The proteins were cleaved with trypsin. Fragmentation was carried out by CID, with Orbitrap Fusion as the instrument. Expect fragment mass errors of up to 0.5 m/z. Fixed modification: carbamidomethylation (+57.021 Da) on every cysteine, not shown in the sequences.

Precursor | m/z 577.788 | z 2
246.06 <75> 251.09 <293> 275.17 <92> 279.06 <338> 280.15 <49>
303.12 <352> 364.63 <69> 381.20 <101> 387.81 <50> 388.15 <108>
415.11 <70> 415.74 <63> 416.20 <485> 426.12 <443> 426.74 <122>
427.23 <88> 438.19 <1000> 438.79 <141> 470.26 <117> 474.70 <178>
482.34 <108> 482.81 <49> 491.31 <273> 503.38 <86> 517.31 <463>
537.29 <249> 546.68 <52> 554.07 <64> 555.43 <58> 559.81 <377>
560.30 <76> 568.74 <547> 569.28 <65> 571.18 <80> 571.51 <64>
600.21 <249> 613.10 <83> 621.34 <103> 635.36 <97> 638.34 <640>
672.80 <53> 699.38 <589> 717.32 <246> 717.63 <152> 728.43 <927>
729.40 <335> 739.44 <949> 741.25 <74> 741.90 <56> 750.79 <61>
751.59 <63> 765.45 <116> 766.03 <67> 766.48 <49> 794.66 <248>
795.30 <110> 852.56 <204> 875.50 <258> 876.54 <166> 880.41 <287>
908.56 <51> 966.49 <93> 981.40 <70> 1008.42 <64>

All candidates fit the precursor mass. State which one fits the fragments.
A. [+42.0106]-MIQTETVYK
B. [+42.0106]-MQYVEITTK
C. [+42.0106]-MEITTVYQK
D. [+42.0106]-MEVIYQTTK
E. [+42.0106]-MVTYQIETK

Pick C, [+42.0106]-MEITTVYQK. b and y ions with a match: 4 for A, 4 for B, 15 for C, 6 for D and 5 for E.

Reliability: 99%
Fragment assignments:
m/z 275.17: y_2 or a_2
m/z 303.12: b_2
m/z 388.15: a_3
m/z 416.20: b_3
m/z 426.74: y_7^2
m/z 438.19: y_3
m/z 491.31: y_8^2
m/z 517.31: b_4
m/z 537.29: y_4
m/z 568.74: prec-18^2
m/z 600.21: b_5-18
m/z 621.34: y_5-17
m/z 638.34: y_5
m/z 699.38: b_6-18
m/z 717.32: b_6
m/z 739.44: y_6
m/z 852.56: y_7
m/z 880.41: b_7
m/z 981.40: y_8
m/z 1008.42: b_8